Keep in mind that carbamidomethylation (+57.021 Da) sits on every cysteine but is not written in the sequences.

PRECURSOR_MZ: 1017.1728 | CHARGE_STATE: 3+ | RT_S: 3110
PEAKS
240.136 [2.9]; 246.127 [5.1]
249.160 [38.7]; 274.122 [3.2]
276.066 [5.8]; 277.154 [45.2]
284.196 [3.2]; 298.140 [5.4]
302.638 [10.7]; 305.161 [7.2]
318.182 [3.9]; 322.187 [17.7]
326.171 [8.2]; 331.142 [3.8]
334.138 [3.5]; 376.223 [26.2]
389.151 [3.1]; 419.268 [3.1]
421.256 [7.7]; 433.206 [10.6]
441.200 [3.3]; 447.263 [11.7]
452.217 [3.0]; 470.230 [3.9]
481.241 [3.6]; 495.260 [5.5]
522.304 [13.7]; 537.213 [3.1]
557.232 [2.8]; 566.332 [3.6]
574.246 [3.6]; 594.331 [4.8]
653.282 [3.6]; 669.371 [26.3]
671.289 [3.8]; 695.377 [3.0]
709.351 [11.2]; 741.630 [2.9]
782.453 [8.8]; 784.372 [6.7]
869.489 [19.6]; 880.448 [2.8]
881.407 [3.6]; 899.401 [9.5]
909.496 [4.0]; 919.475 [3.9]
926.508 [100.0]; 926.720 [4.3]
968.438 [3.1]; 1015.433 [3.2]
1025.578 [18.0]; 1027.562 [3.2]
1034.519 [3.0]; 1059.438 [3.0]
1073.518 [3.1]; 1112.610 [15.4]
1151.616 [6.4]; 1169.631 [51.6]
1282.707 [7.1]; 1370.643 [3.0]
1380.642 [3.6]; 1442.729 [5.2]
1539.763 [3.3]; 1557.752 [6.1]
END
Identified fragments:
* 246.127 = internal-CL-CO
* 249.160 = a2+
* 274.122 = internal-CL
* 276.066 = internal-DC
* 277.154 = b2+
* 284.196 = internal-IVA
* 305.161 = y2-NH3+
* 318.182 = internal-VAF
* 322.187 = y2+
* 326.171 = internal-DPL
* 331.142 = internal-CLG
* 334.138 = internal-AFD
* 376.223 = b3+
* 389.151 = internal-IDC
* 419.268 = a4+
* 421.256 = y3+
* 433.206 = internal-VAFD
* 441.200 = internal-DPLD
* 447.263 = b4+
* 495.260 = internal-FTVF
* 522.304 = y4+
* 566.332 = a5+
* 594.331 = b5+
* 669.371 = y5+
* 709.351 = b6+
* 782.453 = y6+
* 869.489 = y7+
* 926.508 = y8+
* 1025.578 = y9+
* 1034.519 = b9+
* 1073.518 = b10-H2O+
* 1112.610 = y10+
* 1151.616 = y11-H2O+
* 1169.631 = y11+
* 1282.707 = y12+
* 1442.729 = y13+
* 1539.763 = y14-H2O+
Proposed sequence: YIVAFDPLDGSSNIDCLGSVGSIFTVFR (0.99)
PTMs: only the fixed ones | Formula: C138H209N33O43S | Monoisotopic mass: 3048.4903 Da | Stretches of unproven order: Y1-I2, P7-D9, G10-D15, F27-R28

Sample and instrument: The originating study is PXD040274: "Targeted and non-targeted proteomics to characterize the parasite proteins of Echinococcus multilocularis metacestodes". Sample from Echinococcus multilocularis. Sample conditions: material: metacestode vesicle tissue; method: nanoLC C18, Q Exactive, data-dependent label-free. The peptides come from proteins digested with trypsin. Which fragmentation method? HCD.